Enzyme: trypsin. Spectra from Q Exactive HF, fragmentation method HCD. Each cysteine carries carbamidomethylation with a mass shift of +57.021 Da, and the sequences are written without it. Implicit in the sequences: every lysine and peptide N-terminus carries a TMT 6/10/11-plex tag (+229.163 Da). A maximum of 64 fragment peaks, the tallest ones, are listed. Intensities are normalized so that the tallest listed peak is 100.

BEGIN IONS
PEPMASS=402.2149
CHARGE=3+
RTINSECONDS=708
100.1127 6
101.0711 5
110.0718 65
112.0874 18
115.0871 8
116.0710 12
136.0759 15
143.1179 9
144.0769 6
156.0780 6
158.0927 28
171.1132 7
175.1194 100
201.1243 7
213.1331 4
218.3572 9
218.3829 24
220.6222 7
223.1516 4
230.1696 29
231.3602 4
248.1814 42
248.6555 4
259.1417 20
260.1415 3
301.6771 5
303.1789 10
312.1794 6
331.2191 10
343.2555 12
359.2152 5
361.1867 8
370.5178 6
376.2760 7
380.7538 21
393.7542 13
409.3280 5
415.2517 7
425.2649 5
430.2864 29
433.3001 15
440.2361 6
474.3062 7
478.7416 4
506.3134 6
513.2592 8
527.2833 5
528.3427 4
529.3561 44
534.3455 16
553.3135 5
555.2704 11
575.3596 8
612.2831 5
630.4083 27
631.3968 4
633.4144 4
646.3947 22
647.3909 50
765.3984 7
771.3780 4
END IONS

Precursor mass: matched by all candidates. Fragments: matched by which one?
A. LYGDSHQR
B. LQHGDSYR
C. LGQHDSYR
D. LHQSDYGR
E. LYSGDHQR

Option E, LYSGDHQR.

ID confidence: very high
Ions assigned:
175.12,y1
303.18,y2
440.24,y3
220.62,y3(2+)
555.27,y4
612.28,y5
343.26,b1
506.31,b2
765.40,b5
158.09,y1-NH3
101.07,imm(Q)
110.07,imm(H)
112.09,imm(R-NH3)
136.08,imm(Y)
230.17,whole tag